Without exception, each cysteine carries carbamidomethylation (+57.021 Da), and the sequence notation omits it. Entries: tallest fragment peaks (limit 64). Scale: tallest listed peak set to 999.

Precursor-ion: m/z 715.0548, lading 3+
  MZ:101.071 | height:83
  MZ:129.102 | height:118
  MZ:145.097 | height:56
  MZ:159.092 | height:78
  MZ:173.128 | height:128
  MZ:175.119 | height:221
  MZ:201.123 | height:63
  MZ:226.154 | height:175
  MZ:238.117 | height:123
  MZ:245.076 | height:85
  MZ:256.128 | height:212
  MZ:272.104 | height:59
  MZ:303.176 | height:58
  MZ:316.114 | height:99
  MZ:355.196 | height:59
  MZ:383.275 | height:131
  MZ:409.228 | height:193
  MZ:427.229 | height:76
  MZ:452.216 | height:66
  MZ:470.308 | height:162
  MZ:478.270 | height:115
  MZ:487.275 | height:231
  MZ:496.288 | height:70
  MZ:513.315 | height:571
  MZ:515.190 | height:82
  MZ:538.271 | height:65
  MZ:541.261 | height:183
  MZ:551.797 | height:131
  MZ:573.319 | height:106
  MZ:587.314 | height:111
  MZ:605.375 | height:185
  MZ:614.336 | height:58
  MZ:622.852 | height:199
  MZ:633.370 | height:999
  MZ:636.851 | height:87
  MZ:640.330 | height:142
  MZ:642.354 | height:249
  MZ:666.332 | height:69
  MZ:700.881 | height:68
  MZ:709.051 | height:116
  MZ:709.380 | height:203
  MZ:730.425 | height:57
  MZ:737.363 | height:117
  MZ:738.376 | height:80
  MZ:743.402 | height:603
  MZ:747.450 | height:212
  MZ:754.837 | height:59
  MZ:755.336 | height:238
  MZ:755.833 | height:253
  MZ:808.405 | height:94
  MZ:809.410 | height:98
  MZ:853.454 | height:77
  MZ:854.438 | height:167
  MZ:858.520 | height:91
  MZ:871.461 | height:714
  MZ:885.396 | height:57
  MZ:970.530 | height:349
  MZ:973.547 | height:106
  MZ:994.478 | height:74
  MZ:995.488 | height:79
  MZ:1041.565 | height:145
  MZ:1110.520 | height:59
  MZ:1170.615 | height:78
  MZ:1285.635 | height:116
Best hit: RILSYPKDEAVQTEPIQR
Estimated probability: 99%
Mods: none; Molecular formula: C94H155N27O30; Precursor error: -0.3 ppm; Bonds covered: 14 of 17; Precursor neutral mass: 2142.143 Da; Order not shown by the fragments: R1-L3, P15-I16
Peaks accounted for:
  MZ:101.071 | height:83 | assignment:imm. Q
  MZ:129.102 | height:118 | assignment:unknown
  MZ:145.097 | height:56 | assignment:unknown
  MZ:159.092 | height:78 | assignment:unknown
  MZ:173.128 | height:128 | assignment:int(LS-CO)
  MZ:175.119 | height:221 | assignment:y1
  MZ:201.123 | height:63 | assignment:int(LS)
  MZ:226.154 | height:175 | assignment:int(PK)
  MZ:238.117 | height:123 | assignment:unknown
  MZ:245.076 | height:85 | assignment:int(DE)
  MZ:256.128 | height:212 | assignment:unknown
  MZ:272.104 | height:59 | assignment:unknown
  MZ:303.176 | height:58 | assignment:y2
  MZ:316.114 | height:99 | assignment:int(DEA)
  MZ:355.196 | height:59 | assignment:unknown
  MZ:383.275 | height:131 | assignment:b3
  MZ:409.228 | height:193 | assignment:unknown
  MZ:427.229 | height:76 | assignment:y7-H2O^2
  MZ:452.216 | height:66 | assignment:unknown
  MZ:470.308 | height:162 | assignment:b4
  MZ:478.270 | height:115 | assignment:b8-H2O^2
  MZ:487.275 | height:231 | assignment:b8^2
  MZ:496.288 | height:70 | assignment:y4-NH3
  MZ:513.315 | height:571 | assignment:y4
  MZ:515.190 | height:82 | assignment:unknown
  MZ:538.271 | height:65 | assignment:unknown
  MZ:541.261 | height:183 | assignment:int(PKDEA)
  MZ:551.797 | height:131 | assignment:b9^2
  MZ:573.319 | height:106 | assignment:unknown
  MZ:587.314 | height:111 | assignment:b10^2
  MZ:605.375 | height:185 | assignment:a5
  MZ:614.336 | height:58 | assignment:unknown
  MZ:622.852 | height:199 | assignment:unknown
  MZ:633.370 | height:999 | assignment:b5
  MZ:636.851 | height:87 | assignment:b11^2
  MZ:640.330 | height:142 | assignment:int(PKDEAV)
  MZ:642.354 | height:249 | assignment:y5
  MZ:666.332 | height:69 | assignment:unknown
  MZ:700.881 | height:68 | assignment:b12^2
  MZ:709.051 | height:116 | assignment:parent-H2O^3
  MZ:709.380 | height:203 | assignment:parent-NH3^3
  MZ:730.425 | height:57 | assignment:b6
  MZ:737.363 | height:117 | assignment:unknown
  MZ:738.376 | height:80 | assignment:unknown
  MZ:743.402 | height:603 | assignment:y6
  MZ:747.450 | height:212 | assignment:unknown
  MZ:754.837 | height:59 | assignment:unknown
  MZ:755.336 | height:238 | assignment:unknown
  MZ:755.833 | height:253 | assignment:unknown
  MZ:808.405 | height:94 | assignment:unknown
  MZ:809.410 | height:98 | assignment:unknown
  MZ:853.454 | height:77 | assignment:y7-H2O
  MZ:854.438 | height:167 | assignment:y7-NH3
  MZ:858.520 | height:91 | assignment:b7
  MZ:871.461 | height:714 | assignment:y7
  MZ:885.396 | height:57 | assignment:unknown
  MZ:970.530 | height:349 | assignment:y8
  MZ:973.547 | height:106 | assignment:b8
  MZ:994.478 | height:74 | assignment:unknown
  MZ:995.488 | height:79 | assignment:unknown
  MZ:1041.565 | height:145 | assignment:y9
  MZ:1110.520 | height:59 | assignment:unknown
  MZ:1170.615 | height:78 | assignment:y10
  MZ:1285.635 | height:116 | assignment:y11
Probably mixed in: ATTVTGTPCQEWAAQEPHR/3 at m/z 714.00, with 409.228 [y3], 538.271 [y4], 666.332 [y5], 737.363 [y6], 808.405 [y7], 994.478 [y8]

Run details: Taxon: Homo sapiens. Fragmentation method: HCD.